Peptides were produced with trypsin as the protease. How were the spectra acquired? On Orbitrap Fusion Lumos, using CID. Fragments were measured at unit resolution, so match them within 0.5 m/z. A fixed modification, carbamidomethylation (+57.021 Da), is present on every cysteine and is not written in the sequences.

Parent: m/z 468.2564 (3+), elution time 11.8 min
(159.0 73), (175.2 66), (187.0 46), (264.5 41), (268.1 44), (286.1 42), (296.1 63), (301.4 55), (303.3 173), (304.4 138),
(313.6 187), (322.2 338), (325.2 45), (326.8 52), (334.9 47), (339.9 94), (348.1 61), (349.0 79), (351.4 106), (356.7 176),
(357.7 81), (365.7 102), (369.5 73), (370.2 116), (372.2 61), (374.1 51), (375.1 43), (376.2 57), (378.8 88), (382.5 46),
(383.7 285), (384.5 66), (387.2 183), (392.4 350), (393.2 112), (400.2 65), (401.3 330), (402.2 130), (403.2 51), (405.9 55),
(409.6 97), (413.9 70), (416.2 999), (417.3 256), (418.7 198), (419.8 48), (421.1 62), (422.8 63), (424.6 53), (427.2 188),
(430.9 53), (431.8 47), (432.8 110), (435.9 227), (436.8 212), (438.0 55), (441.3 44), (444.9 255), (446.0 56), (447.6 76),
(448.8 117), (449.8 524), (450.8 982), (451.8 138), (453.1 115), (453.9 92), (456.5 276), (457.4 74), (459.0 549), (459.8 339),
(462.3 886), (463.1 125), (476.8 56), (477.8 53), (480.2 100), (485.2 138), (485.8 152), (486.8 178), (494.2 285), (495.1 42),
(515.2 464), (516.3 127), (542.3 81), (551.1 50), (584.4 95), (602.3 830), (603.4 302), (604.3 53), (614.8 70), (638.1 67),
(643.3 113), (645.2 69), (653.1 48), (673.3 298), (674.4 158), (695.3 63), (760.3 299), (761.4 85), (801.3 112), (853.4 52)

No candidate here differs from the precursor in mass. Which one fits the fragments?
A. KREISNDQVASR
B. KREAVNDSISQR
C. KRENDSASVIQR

The answer is C.

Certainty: 0.90
Peak labels: 175.2 (y1), 286.1 (y2-NH3), 322.2 (b5++), 356.7 (b6-H2O++), 365.7 (b6++), 392.4 (b7-H2O++), 401.3 (b7++), 416.2 (y3), 417.3 (y3 isotope), 444.9 (b8++), 462.3 (precursor-H2O+++), 485.2 (b9-H2O++), 494.2 (b9++), 515.2 (y4), 516.3 (y4 isotope), 602.3 (y5), 603.4 (y5 isotope), 614.8 (b11++), 643.3 (b5), 673.3 (y6), 674.4 (y6 isotope), 760.3 (y7), 761.4 (y7 isotope), 801.3 (b7)